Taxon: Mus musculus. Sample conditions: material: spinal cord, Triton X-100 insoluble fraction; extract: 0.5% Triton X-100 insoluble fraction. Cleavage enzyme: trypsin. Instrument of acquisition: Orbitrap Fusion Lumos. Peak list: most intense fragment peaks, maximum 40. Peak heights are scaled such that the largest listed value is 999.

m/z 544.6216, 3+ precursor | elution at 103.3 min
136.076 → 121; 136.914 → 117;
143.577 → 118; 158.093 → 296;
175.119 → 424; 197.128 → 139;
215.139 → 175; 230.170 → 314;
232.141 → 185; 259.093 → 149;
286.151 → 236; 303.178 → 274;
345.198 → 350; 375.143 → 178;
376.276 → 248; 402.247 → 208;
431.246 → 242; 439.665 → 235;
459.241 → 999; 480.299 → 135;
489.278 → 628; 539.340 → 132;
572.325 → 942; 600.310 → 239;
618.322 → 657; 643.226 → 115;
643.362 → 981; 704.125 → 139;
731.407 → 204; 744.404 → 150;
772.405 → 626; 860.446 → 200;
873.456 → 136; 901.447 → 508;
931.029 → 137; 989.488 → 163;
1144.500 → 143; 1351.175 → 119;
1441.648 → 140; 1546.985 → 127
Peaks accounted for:
y1 +R	175.119
y2 +G	232.141
y3 +A	303.178
y4 +V	402.247
y5 +S	489.278
y6 +E	618.322
y7 +L	731.407
y8 +E	860.446
y9 +E	989.488
b1 +[TMT6plex]-D	345.198
b2 +N	459.241
b3 +L	572.325
b4 +A	643.362
b5 +E	772.405
b6 +E	901.447
y1-NH3	158.093
y3-NH3	286.151
y3-NH3^2	143.577
y6-H2O	600.310
a2	431.246
a6	873.456
internal EE	259.093
tag ion	230.170
Possible peptides: {"[TMT6plex]-DNLAEELESVAGR": "secure"}
Error: +3.9 ppm
Intensity explained: 78%
Bonds covered: 12 of 12
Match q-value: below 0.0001
Protein: Nestin (Nes, Q6P5H2)
Taxon: Mus musculus
Neutral mass: 1630.843 Da
Order not shown by the fragments: none